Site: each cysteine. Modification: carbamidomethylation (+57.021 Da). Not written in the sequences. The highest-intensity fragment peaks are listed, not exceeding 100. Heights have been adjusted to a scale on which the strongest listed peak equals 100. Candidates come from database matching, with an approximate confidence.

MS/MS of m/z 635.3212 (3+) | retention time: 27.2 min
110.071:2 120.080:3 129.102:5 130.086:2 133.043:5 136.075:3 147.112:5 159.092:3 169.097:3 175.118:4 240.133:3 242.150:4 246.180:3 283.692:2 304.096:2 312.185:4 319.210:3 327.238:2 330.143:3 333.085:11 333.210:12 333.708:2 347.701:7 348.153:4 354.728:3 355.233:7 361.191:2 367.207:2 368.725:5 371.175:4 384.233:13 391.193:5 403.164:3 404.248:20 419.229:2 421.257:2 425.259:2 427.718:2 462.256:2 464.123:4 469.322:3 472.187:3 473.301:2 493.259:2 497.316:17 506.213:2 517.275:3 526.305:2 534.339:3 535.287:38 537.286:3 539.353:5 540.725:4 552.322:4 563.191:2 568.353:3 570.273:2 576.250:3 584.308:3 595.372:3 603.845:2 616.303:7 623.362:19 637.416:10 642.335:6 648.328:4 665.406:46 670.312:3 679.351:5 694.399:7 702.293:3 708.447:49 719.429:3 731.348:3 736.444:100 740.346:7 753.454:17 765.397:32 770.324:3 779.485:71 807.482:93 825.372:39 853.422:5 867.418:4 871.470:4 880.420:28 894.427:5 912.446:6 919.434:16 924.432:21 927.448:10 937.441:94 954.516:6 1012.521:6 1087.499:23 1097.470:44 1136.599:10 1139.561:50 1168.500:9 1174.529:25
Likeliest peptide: LNRLPAAACGDMVMASVK (confidence 0.99)
Mods: only the fixed ones | Chemical formula: C79H138N24O24S3 | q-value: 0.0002 | From protein: 60S ribosomal protein L23 (PPAR00522_LOCUS13739, A0A7S0YIV3) | Protein positions: 49-66 | Residues the ladder does not order: L1-R3, P5-A6, M12-V13
Interpreted peaks: 736.444 b7 | 937.441 y9 | 807.482 b8 | 779.485 a8 | 1139.561 b11 | 708.447 a7 | 665.406 b6 | 1097.470 y10 | 535.287 y5 | 765.397 y7 | 880.420 y8 | 404.248 y4 | 497.316 b4 | 919.434 y9-H2O | 384.233 b3 | 333.210 y3 | 333.085 internal CGD | 637.416 a6 | 1168.500 y11 | 133.043 C(cam) immonium | 129.102 y1-H2O | 147.112 y1 | 368.725 b7^2+ | 464.123 internal CGDM | 540.725 y10-NH3^2+ | 517.275 y5-H2O | 403.164 internal GDMV | 240.133 internal PAA | 469.322 a4 | 246.180 y2 | 169.097 internal PA | 576.250 y11-NH3^2+ | 130.086 y1-NH3 | 304.096 internal GDM | 367.207 b3-NH3

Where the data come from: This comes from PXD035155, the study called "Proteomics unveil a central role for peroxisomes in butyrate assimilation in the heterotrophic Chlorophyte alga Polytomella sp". The sample comes from Polytomella sp. SAG 198.80. Recorded for this sample: strain: SAG 198.80; material: cells; medium: HBP medium with butyrate (1 gC/L); time: exponential growth phase. Proteins were subjected to digestion with trypsin. The mass spectrometer was Q Exactive HF.